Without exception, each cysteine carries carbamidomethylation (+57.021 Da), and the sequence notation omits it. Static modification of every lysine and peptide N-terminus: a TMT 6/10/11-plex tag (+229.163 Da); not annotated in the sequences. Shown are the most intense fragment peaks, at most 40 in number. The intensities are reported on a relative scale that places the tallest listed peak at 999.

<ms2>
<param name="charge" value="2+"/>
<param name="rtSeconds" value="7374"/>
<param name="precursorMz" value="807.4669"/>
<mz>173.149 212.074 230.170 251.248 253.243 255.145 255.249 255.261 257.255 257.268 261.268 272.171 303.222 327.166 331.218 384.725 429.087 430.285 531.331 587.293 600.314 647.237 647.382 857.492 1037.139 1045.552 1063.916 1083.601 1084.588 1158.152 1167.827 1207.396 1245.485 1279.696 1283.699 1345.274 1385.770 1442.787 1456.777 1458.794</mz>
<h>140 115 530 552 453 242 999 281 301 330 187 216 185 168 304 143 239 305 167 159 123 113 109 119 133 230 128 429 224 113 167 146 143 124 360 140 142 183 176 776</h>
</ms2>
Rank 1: TVTPSAAMGIIAPR (90%)
Modified residues: only the fixed ones | Chemical formula: C68[13C]4H125N18[15N]O20S | Intensity explained: 29% | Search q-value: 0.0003 | Protein match: StAR related lipid transfer domain containing 5 (A0A3Q2GLW4) | Taxon: Cyprinodon variegatus | Observed mass: 1612.919 Da
Explained peaks:
230.170 whole tag
1083.601 y11+
430.285 b2+
331.218 b1+
255.145 y2-NH3+
1045.552 b9+
272.171 y2+
303.222 a1+
327.166 internal PSAA
531.331 b3+
857.492 b7+

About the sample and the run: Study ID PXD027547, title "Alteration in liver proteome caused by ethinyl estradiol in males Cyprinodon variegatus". Material from Cyprinodon variegatus was analysed. Conditions of this sample: run type: fraction series; material: liver; sex: male; TMT mix: 5 ethinyl estradiol 100 ng/L pools and 5 solvent control (DMSO) pools; time: 7 days exposure. Proteolysis was carried out with trypsin. Mass spectrometer used: LTQ Orbitrap Elite.